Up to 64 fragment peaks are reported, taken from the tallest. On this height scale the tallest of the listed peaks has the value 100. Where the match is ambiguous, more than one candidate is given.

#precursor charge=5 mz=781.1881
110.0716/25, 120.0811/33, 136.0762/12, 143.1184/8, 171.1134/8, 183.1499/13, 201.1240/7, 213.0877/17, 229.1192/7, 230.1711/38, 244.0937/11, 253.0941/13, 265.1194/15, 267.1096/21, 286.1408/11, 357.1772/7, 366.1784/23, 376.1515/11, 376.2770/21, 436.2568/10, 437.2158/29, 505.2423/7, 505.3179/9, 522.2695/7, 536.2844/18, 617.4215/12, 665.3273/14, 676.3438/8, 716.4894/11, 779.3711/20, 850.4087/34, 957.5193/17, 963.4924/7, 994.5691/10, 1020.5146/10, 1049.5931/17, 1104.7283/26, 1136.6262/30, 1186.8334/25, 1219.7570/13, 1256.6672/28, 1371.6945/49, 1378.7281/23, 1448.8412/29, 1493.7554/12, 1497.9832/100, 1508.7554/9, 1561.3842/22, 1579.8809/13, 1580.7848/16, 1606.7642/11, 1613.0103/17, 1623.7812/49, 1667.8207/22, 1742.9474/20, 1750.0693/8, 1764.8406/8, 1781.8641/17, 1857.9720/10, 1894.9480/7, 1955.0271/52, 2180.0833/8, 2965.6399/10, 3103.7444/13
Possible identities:
- [Acetyl]-SHVAVENALGLDQQFAGLDLNSSDNQSGGSTASK[TMT6plex]GR | confident, 99%
Mods: acetylation on the N-terminus and a TMT 6/10/11-plex tag on K34; Chemical formula: C159[13C]4H262N49[15N]O61; Calculated mass: 3900.9041 Da; Precursor mass error: +0.0 ppm; Intensity explained: 38%; Cleavages seen: 18 of 35; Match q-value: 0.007; Residues whose order the peaks leave open: S1-H2, L11-A16, G17-D19, N25-Q26, G28-R36
Peak annotations: 230.17 (whole tag); 850.41 (b8+); 120.08 (imm. F); 1136.63 (y10+); 437.22 (b4+); 110.07 (imm. H); 1378.73 (y12+); 366.18 (b3+); 1667.82 (y15+); 267.11 (b2+); 779.37 (b7+); 536.28 (b5+); 1781.86 (y16+); 1049.59 (y9+); 1580.78 (y14+); 665.33 (b6+); 1493.76 (y13+); 286.14 (int GLD); 1020.51 (b10+); 2180.08 (y20+); 1764.84 (y16-NH3+); 1894.95 (y17+); 357.18 (int LDQ); 963.49 (b9+)

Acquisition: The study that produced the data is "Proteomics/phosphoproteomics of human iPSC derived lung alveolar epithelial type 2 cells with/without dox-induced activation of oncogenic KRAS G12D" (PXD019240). The analysed material came from Homo sapiens. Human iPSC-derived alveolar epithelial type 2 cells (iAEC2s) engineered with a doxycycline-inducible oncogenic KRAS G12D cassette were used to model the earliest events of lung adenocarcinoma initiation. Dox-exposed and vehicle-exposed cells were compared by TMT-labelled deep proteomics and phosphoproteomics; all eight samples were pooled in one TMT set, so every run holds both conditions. Sample details: strain: iPSC line with NKX2-1 GFP and SFTPC tdTomato reporters; material: iPSC-derived alveolar epithelial type 2 cells; genotype: doxycycline-inducible KRAS G12D in AAVS1; extract: whole proteome; tmt mix: doxycycline vs vehicle. Protease for the digest: trypsin. Instrument used: Q Exactive HF-X. These are deconvoluted peaks, so an ion of higher charge, the precursor included, can appear at its 1+ m/z.